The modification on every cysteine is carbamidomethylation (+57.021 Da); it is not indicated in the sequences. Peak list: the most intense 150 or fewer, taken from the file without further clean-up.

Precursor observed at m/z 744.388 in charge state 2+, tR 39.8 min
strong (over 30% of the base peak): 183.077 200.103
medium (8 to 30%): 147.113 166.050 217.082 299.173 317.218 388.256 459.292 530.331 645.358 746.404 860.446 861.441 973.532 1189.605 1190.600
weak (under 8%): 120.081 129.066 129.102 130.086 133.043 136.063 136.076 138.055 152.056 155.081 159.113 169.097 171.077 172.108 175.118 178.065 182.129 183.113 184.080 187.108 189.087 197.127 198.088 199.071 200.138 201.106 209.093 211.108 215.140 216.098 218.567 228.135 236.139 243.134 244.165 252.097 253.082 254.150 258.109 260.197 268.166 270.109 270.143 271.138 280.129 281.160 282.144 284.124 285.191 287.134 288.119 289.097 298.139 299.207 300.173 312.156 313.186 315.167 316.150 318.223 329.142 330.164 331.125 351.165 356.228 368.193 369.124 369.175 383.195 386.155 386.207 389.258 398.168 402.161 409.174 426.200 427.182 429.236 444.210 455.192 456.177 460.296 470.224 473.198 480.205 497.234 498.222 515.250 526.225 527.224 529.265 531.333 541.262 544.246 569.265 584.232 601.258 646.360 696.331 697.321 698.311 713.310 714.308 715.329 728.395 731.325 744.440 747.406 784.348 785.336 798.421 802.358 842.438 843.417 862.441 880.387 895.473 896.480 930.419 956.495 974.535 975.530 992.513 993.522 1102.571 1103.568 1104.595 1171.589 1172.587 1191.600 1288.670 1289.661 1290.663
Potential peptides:
1. AQVSELNTDAAAGLK (99%)
Theoretical neutral mass: 1486.7627 Da
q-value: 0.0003
Protein: Ice nucleation protein (PROFUN_00189, A0A2P6P0Y4)
Location: 201-215
Species: Planoprotostelium fungivorum
Order not shown by the fragments: A1-Q2
Fragment assignments:
internal AG 129.066
y1-H2O 129.102
y1-NH3 130.086
y1 147.113
internal VS-CO 159.113
internal VS-H2O 169.097
a2 172.108
b2-NH3 183.077
b2-NH3 M+1 184.080
internal VS 187.108
internal SE-CO 189.087
internal NT-H2O 198.088
internal SE-H2O 199.071
b2 200.103
internal QV-CO 200.138
b2 M+1 201.106
internal EL-CO 215.140
internal NT 216.098
internal SE 217.082
internal QV 228.135
internal EL 243.134
internal DAA 258.109
y2 260.197
internal TDA-H2O 270.109
internal AAAG 271.138
b3-H2O 281.160
b3-NH3 282.144
internal TDA 288.119
internal VSE-H2O 298.139
b3 299.173
y3-H2O 299.207
b3 M+1 300.173
internal SEL-H2O 312.156
internal AAGL 313.186
internal QVS 315.167
internal VSE 316.150
y3 317.218
y3 M+1 318.223
internal SEL 330.164
internal NTD 331.125
b4-H2O 368.193
b4-NH3 369.175
b4 386.207
y4 388.256
y4 M+1 389.258
internal NTDA 402.161
internal VSEL 429.236
internal QVSE 444.210
y5 459.292
y5 M+1 460.296
b5-H2O 497.234
b5-NH3 498.222
b5 515.250
y6 530.331
y6 M+1 531.333
y7 645.358
y7 M+1 646.360
y8-H2O 728.395
y8 746.404
y8 M+1 747.406
y9-H2O 842.438
b8 843.417
y9 860.446
y10 973.532
y10 M+1 974.535
y10 M+2 975.530
y11 1102.571
y11 M+1 1103.568
y12-H2O 1171.589
y12-NH3 1172.587
y12 1189.605
y12 M+1 1190.600
y12 M+2 1191.600
y13 1288.670

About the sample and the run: The study's record names Lodderomyces parapsilosis and Planoprotostelium fungivorum. The study examines how the fungivorous amoeba Protostelium aurantium kills the pathogenic yeast Candida parapsilosis. Intracellular vesicles (cytoplasmic granules) of amoebae fed on C. parapsilosis were isolated, acid-extracted and analysed by proteomics to identify fungolytic vesicular proteins. Sample conditions: material: amoeba trophozoite cytoplasmic granules; medium: 2 mM phosphate buffer with Candida parapsilosis as food; extract: 2% acetic acid extract of membrane pellet, 10 kDa concentrated. Digestion: trypsin. The data come from Q Exactive HF.